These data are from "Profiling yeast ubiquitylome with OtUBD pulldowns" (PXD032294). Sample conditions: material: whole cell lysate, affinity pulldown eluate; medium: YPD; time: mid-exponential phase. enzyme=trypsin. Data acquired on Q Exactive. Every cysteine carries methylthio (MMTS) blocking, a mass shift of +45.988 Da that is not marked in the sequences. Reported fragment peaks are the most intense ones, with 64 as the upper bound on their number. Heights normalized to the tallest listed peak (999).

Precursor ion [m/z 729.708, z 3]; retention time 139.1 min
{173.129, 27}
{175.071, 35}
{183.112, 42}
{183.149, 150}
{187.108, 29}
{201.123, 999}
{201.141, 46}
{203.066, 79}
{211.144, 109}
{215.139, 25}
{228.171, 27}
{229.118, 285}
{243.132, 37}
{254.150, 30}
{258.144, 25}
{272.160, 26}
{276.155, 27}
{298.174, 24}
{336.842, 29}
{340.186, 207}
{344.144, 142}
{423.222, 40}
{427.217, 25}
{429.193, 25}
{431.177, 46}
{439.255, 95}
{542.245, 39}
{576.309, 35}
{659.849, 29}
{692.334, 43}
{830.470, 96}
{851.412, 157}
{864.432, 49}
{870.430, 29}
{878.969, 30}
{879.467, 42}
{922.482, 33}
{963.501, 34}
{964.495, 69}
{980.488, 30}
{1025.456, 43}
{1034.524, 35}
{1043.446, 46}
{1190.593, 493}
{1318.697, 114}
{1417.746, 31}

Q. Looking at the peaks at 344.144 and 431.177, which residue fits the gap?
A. Difference 87.033, in line with serine (S) (residue mass 87.032).

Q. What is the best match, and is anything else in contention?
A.
* DLDSPIEVKPEIGELEFEK (prob. 0.99)

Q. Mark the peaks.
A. {"a2": 201.123, "y10": 1190.593, "b2": 229.118, "internal PIE": 340.186, "y7": 851.412, "internal PI-CO": 183.149, "b3": 344.144, "y11": 1318.697, "internal PI": 211.144, "internal PIEV": 439.255, "internal DS": 203.066, "y8": 964.495, "b4": 431.177, "y15^2 13C": 879.467, "y3": 423.222, "internal IE": 243.132, "internal DS-CO": 175.071, "y16^2": 922.482, "y12": 1417.746, "b9-NH3": 980.488, "y15^2": 878.969, "y11^2": 659.849, "y2": 276.155, "internal VK": 228.171, "internal IE-CO": 215.139, "y2-H2O": 258.144, "internal SPIE": 427.217, "internal EIGE": 429.193, "internal SPI": 298.174}